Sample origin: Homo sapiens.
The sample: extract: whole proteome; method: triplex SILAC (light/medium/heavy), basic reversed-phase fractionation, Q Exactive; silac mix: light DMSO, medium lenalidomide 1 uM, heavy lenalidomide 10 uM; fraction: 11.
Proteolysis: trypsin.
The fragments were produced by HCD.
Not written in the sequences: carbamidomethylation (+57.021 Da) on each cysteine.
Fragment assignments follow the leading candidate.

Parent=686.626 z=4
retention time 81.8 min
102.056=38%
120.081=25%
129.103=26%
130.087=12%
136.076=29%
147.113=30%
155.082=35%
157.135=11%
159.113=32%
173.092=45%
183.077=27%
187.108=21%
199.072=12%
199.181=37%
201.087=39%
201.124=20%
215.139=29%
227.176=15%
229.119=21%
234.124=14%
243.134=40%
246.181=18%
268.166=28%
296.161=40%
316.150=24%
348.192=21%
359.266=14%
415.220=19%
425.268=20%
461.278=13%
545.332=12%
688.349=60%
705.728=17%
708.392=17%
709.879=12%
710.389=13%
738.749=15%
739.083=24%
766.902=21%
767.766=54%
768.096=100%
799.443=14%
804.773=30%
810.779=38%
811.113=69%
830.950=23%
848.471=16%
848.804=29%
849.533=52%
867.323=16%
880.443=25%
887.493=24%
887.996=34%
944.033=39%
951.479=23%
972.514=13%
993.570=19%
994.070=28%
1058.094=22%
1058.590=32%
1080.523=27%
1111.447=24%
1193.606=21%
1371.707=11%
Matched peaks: [(147.113, "y1"), (246.181, "y2"), (359.266, "y3"), (545.332, "y5"), (708.392, "y6"), (880.443, "y8"), (951.479, "y9"), (1080.523, "y10"), (1193.606, "y11"), (709.879, "y13++"), (766.902, "y14++"), (830.950, "y15++"), (887.493, "y16++"), (944.033, "y17++"), (993.570, "y18++"), (1058.094, "y19++"), (705.728, "y19+++"), (738.749, "y20+++"), (767.766, "y21+++"), (810.779, "y22+++"), (848.471, "y23+++"), (201.087, "b2"), (129.103, "y1-H2O"), (130.087, "y1-NH3"), (183.077, "b2-H2O"), (296.161, "b3-H2O"), (887.996, "b16-H2O++"), (102.056, "a1"), (173.092, "a2"), (159.113, "SV-CO internal"), (187.108, "SV internal"), (199.181, "LI-CO internal"), (201.124, "VE-CO internal"), (215.139, "LE-CO internal"), (227.176, "LI internal"), (229.119, "VE internal"), (243.134, "LE internal"), (316.150, "ESV internal"), (415.220, "SVEV internal"), (136.076, "Imm-Y"), (739.083, "y20+++ isotope"), (768.096, "y21+++ isotope"), (811.113, "y22+++ isotope"), (848.804, "y23+++ isotope"), (994.070, "y18++ isotope"), (1058.590, "y19++ isotope")]
Proposed peptide: EALESVEVLIKNPKLEAGDYADLVK
ID confidence: 99%
Modified residues: none; Chemical formula: C123H203N29O41; Calculated mass: 2742.4691 Da; Share of listed intensity explained: 76%; Cleavages seen: 20 of 24; Protein match: Cytoskeleton-associated protein 5 (CKAP5, Q14008); Organism: Homo sapiens; Neutral mass: 2742.475 Da